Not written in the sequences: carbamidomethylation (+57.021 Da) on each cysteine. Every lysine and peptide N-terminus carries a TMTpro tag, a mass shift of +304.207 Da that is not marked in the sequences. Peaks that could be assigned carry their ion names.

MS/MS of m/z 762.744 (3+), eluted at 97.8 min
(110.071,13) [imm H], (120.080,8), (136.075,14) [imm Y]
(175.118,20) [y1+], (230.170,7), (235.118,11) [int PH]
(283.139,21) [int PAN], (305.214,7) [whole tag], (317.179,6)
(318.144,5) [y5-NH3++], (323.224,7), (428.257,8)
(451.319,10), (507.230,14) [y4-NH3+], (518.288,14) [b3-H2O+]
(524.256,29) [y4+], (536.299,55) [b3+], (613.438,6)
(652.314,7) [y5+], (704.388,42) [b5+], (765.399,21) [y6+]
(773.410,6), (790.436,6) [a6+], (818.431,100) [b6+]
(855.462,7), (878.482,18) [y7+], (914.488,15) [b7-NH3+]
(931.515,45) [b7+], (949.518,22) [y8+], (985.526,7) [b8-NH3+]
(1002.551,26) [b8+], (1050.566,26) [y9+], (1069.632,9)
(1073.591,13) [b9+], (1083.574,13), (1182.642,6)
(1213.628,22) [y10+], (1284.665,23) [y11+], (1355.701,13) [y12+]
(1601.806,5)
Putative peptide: SGSPANLAAYTALLQPHDR, probability 99%
Modified residues: only the fixed ones
Chemical formula: C94[13C]7H161N27[15N]2O31
Theoretical neutral mass: 2285.2089 Da
Matched intensity: 86%
Source protein: Serine hydroxymethyltransferase, mitochondrial (Shmt2, Q9CZN7)
Residues: 142-160
Organism: Mus musculus
Precursor neutral mass: 2285.210 Da
Termini: one end was not made by the enzyme
Order not fixed by the main ion series: S1-S3, P4-A5, P16-D18

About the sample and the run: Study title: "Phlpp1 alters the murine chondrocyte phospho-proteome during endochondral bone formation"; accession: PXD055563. The sample is from Mus musculus. The sample: material: chondrocytes; extract: total protein (unenriched); fraction: 10. Digestion enzyme: trypsin. The instrument used was Orbitrap Fusion Lumos.